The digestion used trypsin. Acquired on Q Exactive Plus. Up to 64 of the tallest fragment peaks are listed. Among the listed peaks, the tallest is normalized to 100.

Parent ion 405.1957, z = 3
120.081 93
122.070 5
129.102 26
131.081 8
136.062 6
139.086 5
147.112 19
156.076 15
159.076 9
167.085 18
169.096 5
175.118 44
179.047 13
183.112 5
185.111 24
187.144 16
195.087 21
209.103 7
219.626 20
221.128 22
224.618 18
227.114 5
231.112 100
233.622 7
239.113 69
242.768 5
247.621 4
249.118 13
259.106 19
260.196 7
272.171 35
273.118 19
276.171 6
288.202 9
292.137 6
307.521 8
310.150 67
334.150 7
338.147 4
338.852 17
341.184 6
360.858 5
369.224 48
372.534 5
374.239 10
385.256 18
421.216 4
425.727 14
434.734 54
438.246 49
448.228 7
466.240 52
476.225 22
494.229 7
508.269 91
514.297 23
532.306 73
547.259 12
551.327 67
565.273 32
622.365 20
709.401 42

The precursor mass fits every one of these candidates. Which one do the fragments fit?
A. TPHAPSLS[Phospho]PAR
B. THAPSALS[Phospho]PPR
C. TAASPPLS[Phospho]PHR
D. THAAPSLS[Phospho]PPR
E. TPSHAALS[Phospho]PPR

(B)
Matched b and y ions by option: 1 for A, 8 for B, 1 for C, 6 for D and 6 for E.

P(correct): 99%
Peak assignments: {"y(1)": 175.118, "y(4)-H3PO4^2": 219.626, "b(2)": 239.113, "b(5)^2": 247.621, "y(2)": 272.171, "y(5)-H3PO4^2": 276.171, "b(3)-H2O": 292.137, "b(3)": 310.150, "y(3)": 369.224, "precursor-H3PO4^3": 372.534, "y(4)-H3PO4": 438.246, "a(5)": 466.240, "b(5)-H2O": 476.225, "b(5)": 494.229, "b(6)-H2O": 547.259, "y(5)-H3PO4": 551.327, "b(6)": 565.273, "y(6)-H3PO4": 622.365, "y(7)-H3PO4": 709.401}